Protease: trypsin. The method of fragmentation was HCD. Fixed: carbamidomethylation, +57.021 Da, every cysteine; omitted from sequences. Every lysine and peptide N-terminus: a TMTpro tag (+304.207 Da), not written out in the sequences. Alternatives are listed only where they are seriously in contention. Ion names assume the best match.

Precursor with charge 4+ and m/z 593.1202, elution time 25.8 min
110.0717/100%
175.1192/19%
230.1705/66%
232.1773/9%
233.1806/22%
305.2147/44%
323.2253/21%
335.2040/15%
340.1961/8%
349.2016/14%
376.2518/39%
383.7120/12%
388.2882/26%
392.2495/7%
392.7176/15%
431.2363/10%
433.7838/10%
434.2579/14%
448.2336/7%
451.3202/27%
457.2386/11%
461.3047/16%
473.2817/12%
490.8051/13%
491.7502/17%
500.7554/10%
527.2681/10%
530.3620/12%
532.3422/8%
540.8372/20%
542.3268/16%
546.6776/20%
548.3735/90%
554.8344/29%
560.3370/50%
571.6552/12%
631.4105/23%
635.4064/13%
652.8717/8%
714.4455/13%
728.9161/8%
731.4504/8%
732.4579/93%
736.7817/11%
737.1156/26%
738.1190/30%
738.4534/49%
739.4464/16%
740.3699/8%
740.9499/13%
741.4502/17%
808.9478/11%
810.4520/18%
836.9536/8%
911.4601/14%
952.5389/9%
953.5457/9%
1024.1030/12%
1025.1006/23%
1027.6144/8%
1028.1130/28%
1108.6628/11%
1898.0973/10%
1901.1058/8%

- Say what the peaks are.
  451.3202 is y1 +K, 548.3735 is y2 +P, 635.4064 is y3 +S, 732.4579 is y4 +P, 631.4105 is y6++ +PK, 434.2579 is b1 +E, 433.7838 is b2++ +K, 490.8051 is b3++ +N, 1108.6628 is b4 +Q, 554.8344 is b4++, 546.6776 is b6+++ +PK, 530.3620 is y2-H2O, 714.4455 is y4-H2O, 305.2147 is tag ion

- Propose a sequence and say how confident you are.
  EKNQPKPSPK [99%]

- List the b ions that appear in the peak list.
  b1, b2, b3, b4 and b6.